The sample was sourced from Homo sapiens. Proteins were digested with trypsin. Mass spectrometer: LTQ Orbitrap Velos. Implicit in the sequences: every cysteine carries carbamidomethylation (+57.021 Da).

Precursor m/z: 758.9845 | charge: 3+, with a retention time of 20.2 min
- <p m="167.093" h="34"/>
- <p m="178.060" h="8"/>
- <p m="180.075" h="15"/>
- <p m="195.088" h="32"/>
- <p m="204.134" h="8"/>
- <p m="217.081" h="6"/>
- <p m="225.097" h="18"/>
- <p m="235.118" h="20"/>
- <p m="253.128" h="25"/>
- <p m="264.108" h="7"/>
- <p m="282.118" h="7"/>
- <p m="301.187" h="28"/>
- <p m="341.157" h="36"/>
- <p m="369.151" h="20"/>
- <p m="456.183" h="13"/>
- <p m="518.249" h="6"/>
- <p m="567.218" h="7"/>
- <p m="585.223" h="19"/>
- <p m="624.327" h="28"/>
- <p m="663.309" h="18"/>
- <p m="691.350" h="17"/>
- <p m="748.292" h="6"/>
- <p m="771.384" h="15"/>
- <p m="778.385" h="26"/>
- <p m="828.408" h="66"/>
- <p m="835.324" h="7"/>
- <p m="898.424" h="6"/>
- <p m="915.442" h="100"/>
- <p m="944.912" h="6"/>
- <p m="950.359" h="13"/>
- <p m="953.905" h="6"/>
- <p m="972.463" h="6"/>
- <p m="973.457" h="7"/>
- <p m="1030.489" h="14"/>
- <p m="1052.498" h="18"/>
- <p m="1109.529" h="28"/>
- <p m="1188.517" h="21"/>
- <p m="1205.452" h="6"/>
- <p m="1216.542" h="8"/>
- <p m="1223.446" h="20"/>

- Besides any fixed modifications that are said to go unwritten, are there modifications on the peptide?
  No, none to report.

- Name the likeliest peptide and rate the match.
  SSGHSEYSDSEGHSGFSQRPH 99%

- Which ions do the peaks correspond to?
  253.128 y2 | 624.327 y5 | 771.384 y6 | 828.408 y7 | 915.442 y8 | 1052.498 y9 | 1109.529 y10 | 663.309 y12++ | 953.905 y17++ | 369.151 b4 | 456.183 b5 | 585.223 b6 | 748.292 b7 | 835.324 b8 | 950.359 b9 | 1223.446 b12 | 235.118 y2-H2O | 898.424 y8-NH3 | 518.249 y9-NH3++ | 944.912 y17-H2O++ | 567.218 b6-H2O | 1205.452 b12-H2O | 341.157 a4 | 167.093 internal-GH-CO | 195.088 internal-GH | 217.081 internal-SE | 225.097 internal-HS | 264.108 internal-SGH-H2O | 282.118 internal-SGH

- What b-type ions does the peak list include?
  b4, b5, b6, b7, b8, b9 and b12.

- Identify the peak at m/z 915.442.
  m/z 915.442, ion y8, the last 8 residues (SGFSQRPH), charge 1+.

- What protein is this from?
  Filaggrin-2 (FLG2, Q5D862), residues 1800 to 1820.

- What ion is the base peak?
  mz=915.442; ion=y8; description=the last 8 residues (SGFSQRPH), charge 1+